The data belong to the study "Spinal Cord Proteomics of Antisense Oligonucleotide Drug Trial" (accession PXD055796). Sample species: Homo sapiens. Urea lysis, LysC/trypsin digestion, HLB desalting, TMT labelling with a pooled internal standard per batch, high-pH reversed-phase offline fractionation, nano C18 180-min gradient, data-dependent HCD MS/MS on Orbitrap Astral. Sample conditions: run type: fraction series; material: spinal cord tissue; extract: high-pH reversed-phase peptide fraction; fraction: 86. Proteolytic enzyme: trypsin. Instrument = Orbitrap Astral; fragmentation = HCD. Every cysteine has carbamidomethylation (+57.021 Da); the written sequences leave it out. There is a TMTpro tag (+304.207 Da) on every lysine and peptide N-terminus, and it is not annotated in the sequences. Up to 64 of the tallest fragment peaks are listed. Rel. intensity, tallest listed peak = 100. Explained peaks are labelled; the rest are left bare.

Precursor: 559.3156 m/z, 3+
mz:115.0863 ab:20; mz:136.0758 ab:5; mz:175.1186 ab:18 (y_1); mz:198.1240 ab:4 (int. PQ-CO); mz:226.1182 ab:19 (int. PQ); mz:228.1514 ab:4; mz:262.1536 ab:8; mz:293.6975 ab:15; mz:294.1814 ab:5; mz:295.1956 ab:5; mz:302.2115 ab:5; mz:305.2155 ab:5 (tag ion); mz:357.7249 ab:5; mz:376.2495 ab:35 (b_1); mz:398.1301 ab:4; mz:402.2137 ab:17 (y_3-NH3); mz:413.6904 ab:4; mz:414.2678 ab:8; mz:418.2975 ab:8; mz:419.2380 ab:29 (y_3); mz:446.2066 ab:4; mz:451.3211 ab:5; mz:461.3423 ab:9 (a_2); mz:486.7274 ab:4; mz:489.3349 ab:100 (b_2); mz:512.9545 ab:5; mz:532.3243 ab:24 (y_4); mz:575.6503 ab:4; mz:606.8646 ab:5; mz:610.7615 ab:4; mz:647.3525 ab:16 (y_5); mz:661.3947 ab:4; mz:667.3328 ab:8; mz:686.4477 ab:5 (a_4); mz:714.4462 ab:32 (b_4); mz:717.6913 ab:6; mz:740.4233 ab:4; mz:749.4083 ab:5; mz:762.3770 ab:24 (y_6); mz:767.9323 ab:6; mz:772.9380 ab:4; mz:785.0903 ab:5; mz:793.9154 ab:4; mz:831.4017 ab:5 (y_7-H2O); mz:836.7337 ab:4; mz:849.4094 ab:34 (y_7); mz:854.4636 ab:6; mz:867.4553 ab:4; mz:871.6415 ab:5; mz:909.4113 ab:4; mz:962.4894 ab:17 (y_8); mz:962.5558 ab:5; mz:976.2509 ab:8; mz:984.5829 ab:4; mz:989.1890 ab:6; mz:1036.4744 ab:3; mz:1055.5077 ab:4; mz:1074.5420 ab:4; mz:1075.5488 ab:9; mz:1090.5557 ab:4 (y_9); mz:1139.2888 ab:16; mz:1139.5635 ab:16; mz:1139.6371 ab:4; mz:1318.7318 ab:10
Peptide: ALPQLSDDIPFR
Estimated confidence: 0.99
Precursor error: -0.9 ppm; Explained intensity: 58%; Bond coverage: 10 of 11; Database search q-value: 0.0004; Protein's organism: Homo sapiens; Measured neutral mass: 1674.925 Da; Residues whose order the peaks leave open: P10-F11